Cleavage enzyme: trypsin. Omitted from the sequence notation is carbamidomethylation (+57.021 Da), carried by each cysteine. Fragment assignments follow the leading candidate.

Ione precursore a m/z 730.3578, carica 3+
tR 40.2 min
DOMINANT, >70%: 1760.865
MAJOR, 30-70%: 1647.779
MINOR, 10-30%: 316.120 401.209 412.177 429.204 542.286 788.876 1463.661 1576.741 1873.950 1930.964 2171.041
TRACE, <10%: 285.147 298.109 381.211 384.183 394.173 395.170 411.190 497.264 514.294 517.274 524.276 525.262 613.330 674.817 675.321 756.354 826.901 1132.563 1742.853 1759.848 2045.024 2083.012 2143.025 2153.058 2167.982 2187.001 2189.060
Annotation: 298.109 -> b4-H2O, 316.120 -> b4, 401.209 -> a5, 411.190 -> b5-H2O, 412.177 -> b5-NH3, 429.204 -> b5, 514.294 -> a6, 517.274 -> y4, 524.276 -> b6-H2O, 525.262 -> b6-NH3, 542.286 -> b6, 613.330 -> b7, 674.817 -> y11(2+), 675.321 -> y11(2+) 13C, 756.354 -> y6-H2O, 788.876 -> y13(2+), 1132.563 -> y9, 1463.661 -> y12, 1576.741 -> y13, 1647.779 -> y14, 1742.853 -> y15-H2O, 1760.865 -> y15, 1873.950 -> y16, 1930.964 -> y17, 2045.024 -> y18, 2189.060 -> precursor
Interpretation: GSNGIIAIDTDETKEQPCIK (confidence 99%)
Modifications: only the fixed ones | Chemical formula: C91H153N25O35S | Theoretical neutral mass: 2188.0682 Da | Error: -7.6 ppm | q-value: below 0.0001 | Order not fixed by the main ion series: G1-S2, T10-D11, E12-Q16, P17-K20